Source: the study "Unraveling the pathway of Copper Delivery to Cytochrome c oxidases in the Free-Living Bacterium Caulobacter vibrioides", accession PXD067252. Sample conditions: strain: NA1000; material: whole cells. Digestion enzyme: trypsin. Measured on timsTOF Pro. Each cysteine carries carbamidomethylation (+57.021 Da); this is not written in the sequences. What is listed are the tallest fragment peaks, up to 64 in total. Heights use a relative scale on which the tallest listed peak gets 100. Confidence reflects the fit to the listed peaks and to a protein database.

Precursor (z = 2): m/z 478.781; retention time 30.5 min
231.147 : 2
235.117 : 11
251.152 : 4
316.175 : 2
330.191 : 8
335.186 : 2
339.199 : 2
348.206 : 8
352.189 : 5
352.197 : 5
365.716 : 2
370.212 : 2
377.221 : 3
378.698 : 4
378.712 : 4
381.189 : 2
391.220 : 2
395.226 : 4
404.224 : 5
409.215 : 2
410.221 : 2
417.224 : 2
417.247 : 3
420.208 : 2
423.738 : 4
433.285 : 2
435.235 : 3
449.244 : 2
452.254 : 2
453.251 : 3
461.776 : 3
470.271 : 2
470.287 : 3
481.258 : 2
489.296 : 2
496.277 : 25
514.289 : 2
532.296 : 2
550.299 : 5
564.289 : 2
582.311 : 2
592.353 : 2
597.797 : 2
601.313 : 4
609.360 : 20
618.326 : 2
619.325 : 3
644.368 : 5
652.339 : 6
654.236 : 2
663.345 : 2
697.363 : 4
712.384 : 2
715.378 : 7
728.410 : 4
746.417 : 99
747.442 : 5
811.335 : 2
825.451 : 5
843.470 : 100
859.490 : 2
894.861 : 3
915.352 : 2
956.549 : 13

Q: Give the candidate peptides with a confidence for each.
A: IPHLTTFK
Certainty: 99%

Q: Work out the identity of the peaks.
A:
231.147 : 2 [b4²⁺]
235.117 : 11 [PH internal]
251.152 : 4 [HL internal]
316.175 : 2 [?]
330.191 : 8 [b3-H2O]
335.186 : 2 [?]
339.199 : 2 [?]
348.206 : 8 [b3]
352.189 : 5 [?]
352.197 : 5 [HLT internal]
365.716 : 2 [?]
370.212 : 2 [?]
377.221 : 3 [y3-H2O]
378.698 : 4 [?]
378.712 : 4 [?]
381.189 : 2 [?]
391.220 : 2 [?]
395.226 : 4 [y3]
404.224 : 5 [?]
409.215 : 2 [?]
410.221 : 2 [?]
417.224 : 2 [?]
417.247 : 3 [?]
420.208 : 2 [?]
423.738 : 4 [?]
433.285 : 2 [?]
435.235 : 3 [?]
449.244 : 2 [?]
452.254 : 2 [?]
453.251 : 3 [?]
461.776 : 3 [?]
470.271 : 2 [prec-NH3²⁺]
470.287 : 3 [?]
481.258 : 2 [?]
489.296 : 2 [?]
496.277 : 25 [y4]
514.289 : 2 [?]
532.296 : 2 [?]
550.299 : 5 [PHLTT internal]
564.289 : 2 [?]
582.311 : 2 [?]
592.353 : 2 [?]
597.797 : 2 [?]
601.313 : 4 [?]
609.360 : 20 [y5]
618.326 : 2 [?]
619.325 : 3 [?]
644.368 : 5 [?]
652.339 : 6 [?]
654.236 : 2 [?]
663.345 : 2 [?]
697.363 : 4 [PHLTTF internal]
712.384 : 2 [?]
715.378 : 7 [?]
728.410 : 4 [y6-H2O]
746.417 : 99 [y6]
747.442 : 5 [?]
811.335 : 2 [?]
825.451 : 5 [y7-H2O]
843.470 : 100 [y7]
859.490 : 2 [?]
894.861 : 3 [?]
915.352 : 2 [?]
956.549 : 13 [prec]